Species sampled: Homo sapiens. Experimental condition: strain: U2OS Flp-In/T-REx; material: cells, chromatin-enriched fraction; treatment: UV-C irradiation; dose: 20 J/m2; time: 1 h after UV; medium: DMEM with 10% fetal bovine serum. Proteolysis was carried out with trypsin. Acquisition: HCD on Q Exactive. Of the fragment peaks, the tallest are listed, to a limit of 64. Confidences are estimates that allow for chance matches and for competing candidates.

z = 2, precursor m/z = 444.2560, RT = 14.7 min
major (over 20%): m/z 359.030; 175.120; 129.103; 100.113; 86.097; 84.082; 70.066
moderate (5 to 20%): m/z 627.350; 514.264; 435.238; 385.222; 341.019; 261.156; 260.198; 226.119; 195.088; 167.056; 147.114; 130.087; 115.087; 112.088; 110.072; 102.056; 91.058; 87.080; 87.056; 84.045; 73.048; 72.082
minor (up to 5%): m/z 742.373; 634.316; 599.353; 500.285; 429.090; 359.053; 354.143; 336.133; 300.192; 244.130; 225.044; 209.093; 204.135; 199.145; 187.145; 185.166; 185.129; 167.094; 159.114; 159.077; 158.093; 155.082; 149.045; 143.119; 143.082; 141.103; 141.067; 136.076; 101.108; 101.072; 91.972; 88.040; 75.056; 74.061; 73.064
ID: RIDEINK (tentative, 60%); anything else (tentative, 40%)
Assignments: y1 +K at 147.11, y2 +N at 261.16, b3 +RID at 385.22, b4 +E at 514.26, b5 +I at 627.35, y1-H2O at 129.10, y1-NH3 at 130.09, y2-NH3 at 244.13, a5 at 599.35, imm E-H2O at 84.05, imm K-NH3 at 84.08, imm L/I at 86.10, imm N at 87.06, imm D at 88.04, imm K at 101.11, imm E at 102.06, imm R-NH3 at 112.09